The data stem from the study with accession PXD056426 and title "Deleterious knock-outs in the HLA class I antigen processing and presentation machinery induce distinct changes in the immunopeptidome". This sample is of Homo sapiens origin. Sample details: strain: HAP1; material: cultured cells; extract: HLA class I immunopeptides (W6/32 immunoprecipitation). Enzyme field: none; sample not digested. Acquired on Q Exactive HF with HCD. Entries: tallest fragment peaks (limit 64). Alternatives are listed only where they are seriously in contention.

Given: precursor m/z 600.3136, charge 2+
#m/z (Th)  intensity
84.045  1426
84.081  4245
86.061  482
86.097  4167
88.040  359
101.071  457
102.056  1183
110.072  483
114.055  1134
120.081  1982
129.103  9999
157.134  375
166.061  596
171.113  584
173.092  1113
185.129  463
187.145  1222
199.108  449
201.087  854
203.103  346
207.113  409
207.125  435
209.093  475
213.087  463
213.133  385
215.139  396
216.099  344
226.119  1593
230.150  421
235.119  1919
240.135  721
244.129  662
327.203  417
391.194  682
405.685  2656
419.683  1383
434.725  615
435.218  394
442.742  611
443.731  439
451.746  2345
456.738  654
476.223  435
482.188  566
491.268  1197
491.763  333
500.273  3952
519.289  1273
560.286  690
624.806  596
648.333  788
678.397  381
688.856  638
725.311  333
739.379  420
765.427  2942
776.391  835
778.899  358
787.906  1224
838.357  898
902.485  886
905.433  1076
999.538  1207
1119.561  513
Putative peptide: AEPHSLRYNL, 0.90
Modifications: none
Elemental formula: C53H82N16O16
Calculated mass: 1198.6095 Da
Precursor mass error: +2.6 ppm
Share of listed intensity explained: 32%
Bond coverage: 4 of 9
Precursor neutral mass: 1198.613 Da
Residues whose order the peaks leave open: A1-E2, L6-L10
Fragment assignments: y5 678.397, y6 765.427, y7 902.485, y7++ 451.746, y8 999.538, y8++ 500.273, b2 201.087, y7-H2O++ 442.742, y8-H2O++ 491.268, y8-NH3++ 491.763, a2 173.092, imm(E-H2O) 84.045, imm(L/I) 86.097, imm(E) 102.056, imm(H) 110.072